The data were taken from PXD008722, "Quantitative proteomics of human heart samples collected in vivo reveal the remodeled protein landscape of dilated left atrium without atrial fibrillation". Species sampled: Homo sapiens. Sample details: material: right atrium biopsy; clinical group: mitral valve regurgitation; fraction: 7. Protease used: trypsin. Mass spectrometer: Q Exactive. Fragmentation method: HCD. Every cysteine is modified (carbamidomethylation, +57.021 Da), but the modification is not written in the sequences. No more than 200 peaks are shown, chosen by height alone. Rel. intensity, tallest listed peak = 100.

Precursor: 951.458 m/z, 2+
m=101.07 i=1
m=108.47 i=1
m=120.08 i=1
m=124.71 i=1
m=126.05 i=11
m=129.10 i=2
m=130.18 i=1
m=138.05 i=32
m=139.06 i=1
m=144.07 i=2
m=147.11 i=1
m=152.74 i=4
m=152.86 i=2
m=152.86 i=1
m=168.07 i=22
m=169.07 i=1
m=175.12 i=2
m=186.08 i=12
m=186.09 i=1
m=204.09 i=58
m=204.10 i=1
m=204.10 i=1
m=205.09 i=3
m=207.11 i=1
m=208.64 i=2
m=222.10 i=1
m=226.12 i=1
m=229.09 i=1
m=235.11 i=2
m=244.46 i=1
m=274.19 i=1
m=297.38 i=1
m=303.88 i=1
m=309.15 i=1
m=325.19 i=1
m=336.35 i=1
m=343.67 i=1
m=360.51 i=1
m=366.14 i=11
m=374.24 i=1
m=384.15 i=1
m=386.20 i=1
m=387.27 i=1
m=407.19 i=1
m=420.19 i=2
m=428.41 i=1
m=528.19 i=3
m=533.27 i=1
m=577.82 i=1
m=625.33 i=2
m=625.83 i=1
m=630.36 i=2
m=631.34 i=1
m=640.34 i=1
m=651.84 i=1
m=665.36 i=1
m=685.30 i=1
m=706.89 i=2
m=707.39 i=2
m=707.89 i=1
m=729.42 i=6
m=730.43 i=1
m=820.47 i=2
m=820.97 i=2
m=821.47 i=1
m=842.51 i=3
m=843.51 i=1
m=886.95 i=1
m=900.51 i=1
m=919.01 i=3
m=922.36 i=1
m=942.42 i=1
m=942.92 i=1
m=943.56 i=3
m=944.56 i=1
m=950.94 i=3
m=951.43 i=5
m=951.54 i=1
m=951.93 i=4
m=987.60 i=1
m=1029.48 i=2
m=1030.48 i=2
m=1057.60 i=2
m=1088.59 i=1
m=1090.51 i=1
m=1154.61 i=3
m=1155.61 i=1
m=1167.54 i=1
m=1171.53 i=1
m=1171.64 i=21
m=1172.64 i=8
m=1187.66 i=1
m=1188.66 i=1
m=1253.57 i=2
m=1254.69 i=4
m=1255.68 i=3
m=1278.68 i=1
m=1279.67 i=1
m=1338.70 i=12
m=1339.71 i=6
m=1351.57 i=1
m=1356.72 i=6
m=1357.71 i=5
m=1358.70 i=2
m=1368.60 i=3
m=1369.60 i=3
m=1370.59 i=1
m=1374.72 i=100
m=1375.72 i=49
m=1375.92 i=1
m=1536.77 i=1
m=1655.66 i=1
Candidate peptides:
- N[Glycan:HexNAc2Hex2]NTIVNELVR (probable, 90%)
Modifications: an N-glycan of composition HexNAc2Hex2 on N1
Formula: C77H132N18O37
Protein: Lysosomal alpha-glucosidase (GAA, P10253)
Residues: 882-891
Species: Homo sapiens
Order taken from the database: N6-V9
Ions assigned: 175.12 -> y1 +R; 630.36 -> y5; 729.42 -> y6 +V; 842.51 -> y7 +I; 943.56 -> y8 +T; 1057.60 -> y9 +N; 138.05 -> ox HexNAc fragment; 144.07 -> ox HexNAc fragment; 168.07 -> ox HexNAc-2H2O; 186.08 -> ox HexNAc-H2O; 204.09 -> ox HexNAc; 366.14 -> ox HexHexNAc; 528.19 -> ox Hex2HexNAc; 1171.64 -> Y0; 1374.72 -> Y1; 139.06 -> ox HexNAc fragment 13C; 169.07 -> ox HexNAc-2H2O 13C; 205.09 -> ox HexNAc 13C; 730.43 -> y6 13C; 843.51 -> y7 13C; 944.56 -> y8 13C; 1172.64 -> Y0 13C; 1375.72 -> Y1 13C